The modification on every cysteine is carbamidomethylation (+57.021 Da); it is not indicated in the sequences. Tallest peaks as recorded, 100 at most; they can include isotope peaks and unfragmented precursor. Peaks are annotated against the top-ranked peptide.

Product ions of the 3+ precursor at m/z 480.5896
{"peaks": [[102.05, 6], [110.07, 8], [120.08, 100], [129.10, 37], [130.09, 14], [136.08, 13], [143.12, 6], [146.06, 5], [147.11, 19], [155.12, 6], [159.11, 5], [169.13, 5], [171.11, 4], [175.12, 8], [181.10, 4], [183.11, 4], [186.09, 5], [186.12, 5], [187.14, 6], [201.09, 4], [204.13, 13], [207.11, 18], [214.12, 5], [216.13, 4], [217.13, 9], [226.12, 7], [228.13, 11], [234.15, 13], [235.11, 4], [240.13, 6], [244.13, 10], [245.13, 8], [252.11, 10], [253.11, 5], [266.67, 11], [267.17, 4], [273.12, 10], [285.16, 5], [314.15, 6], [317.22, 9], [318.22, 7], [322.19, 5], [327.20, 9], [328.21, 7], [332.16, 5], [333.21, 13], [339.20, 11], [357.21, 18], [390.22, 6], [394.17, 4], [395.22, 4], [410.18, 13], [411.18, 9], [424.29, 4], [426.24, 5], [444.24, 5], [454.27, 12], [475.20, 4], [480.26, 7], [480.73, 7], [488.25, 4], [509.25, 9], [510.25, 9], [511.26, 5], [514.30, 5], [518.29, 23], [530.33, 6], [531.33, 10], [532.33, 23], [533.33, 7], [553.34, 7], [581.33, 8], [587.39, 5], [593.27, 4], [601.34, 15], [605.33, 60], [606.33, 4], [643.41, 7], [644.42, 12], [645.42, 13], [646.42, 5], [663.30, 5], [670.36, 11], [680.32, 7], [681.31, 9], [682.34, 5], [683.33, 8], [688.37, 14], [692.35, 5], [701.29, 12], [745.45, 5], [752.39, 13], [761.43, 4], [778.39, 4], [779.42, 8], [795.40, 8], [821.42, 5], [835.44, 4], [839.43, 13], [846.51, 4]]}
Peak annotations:
* 120.08 = Imm-F
* 605.33 = y6
* 129.10 = y1-H2O
* 518.29 = y5
* 147.11 = y1
* 357.21 = b3
* 207.11 = int FS-CO
* 601.34 = b5
* 130.09 = y1-NH3
* 688.37 = b6
* 752.39 = y7
* 333.21 = y3
* 234.15 = y2
* 839.43 = y8
* 454.27 = b4
* 339.20 = b3-H2O
* 670.36 = b6-H2O
* 228.13 = int QV
* 244.13 = b2
* 273.12 = int SGQ
* 217.13 = int PF-CO
* 245.13 = int PF
* 226.12 = b2-H2O
* 314.15 = int PFS-H2O
* 186.09 = int GQ
* 332.16 = int PFS
* 444.24 = y4-NH3
* 285.16 = int GQV
* 821.42 = y8-H2O
* 835.44 = b7
* 606.33 = y6 13C
* 235.11 = int FS
* 216.13 = a2
Best hit: DKIPFSFSGQVSK
Probability: 99%
PTMs: none; Theoretical neutral mass: 1438.7456 Da; Mass error: +0.9 ppm; Intensity explained: 52%; Protein: AIG1-type G domain-containing protein (KIW84_050072, A0A9D4WIU8); Residues: 946-958; Species: Pisum sativum; Neutral mass: 1438.747 Da
Probable second peptide in the scan: HNSAVNGLINVIGK [z=3] - y2 204.13, b2 252.11, y3 317.22, b4 410.18, b5 509.25, y5 530.33, y6 643.41

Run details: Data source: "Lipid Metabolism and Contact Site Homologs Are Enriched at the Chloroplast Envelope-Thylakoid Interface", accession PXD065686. The sample derives from Lathyrus oleraceus. Recorded for this sample: material: chloroplast membrane fraction; extract: sucrose gradient membrane fraction, in-gel tryptic digest. Protease used: trypsin. MS used: Orbitrap Eclipse.